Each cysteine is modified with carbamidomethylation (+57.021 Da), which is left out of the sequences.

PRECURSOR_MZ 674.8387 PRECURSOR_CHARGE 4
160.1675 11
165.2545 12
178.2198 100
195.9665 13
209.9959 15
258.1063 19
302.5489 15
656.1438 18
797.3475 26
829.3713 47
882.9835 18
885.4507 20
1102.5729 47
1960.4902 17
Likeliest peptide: QEPQGQEIQSENLIMEK(+114.04)QLSPR (confidence 0.60)
Neutral mass: 2695.326 Da
Fragment assignments: 258.1063: b2, 797.3475: b7, 885.4507: y14-NH3(2+), 1102.5729: y8

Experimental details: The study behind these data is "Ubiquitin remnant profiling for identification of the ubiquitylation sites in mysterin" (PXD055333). Sampled organism(s): Homo sapiens. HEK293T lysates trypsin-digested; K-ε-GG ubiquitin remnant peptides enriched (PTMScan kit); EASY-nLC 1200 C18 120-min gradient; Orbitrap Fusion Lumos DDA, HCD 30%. The sample: strain: HEK293T; material: cells; genotype: mysterin RING finger and ATPase mutant (H4014N/K2426A/K2775A) overexpression; extract: K-ε-GG ubiquitin remnant peptide enrichment. The proteins were cleaved with trypsin. Instrument: Orbitrap Fusion Lumos, HCD.